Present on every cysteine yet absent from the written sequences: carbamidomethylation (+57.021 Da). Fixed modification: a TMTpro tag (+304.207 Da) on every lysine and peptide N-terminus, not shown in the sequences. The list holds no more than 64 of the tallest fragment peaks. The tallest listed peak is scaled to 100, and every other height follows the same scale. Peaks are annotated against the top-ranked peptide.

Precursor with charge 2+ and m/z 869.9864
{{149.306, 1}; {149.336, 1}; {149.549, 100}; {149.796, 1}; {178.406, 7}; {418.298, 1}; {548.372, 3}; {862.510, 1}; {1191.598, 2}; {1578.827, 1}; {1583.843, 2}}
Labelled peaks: 418.298 is b1, 548.372 is y2, 1191.598 is b8
Top hit: IGACELNEPK - low, 60%
Neutral mass: 1737.958 Da

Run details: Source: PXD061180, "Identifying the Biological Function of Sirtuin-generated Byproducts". Organism of origin: Homo sapiens. Sample conditions: strain: HCT116; material: cell lysate; extract: soluble fraction after 48-58 °C heat gradient; multiplexed treatments: water control, O-acetyl-ADP-ribose, ADP-ribose, nicotinamide, NAD, AMP (1 mM each). Proteins were cut into peptides with trypsin. Run on Orbitrap Fusion Lumos, fragmented with HCD.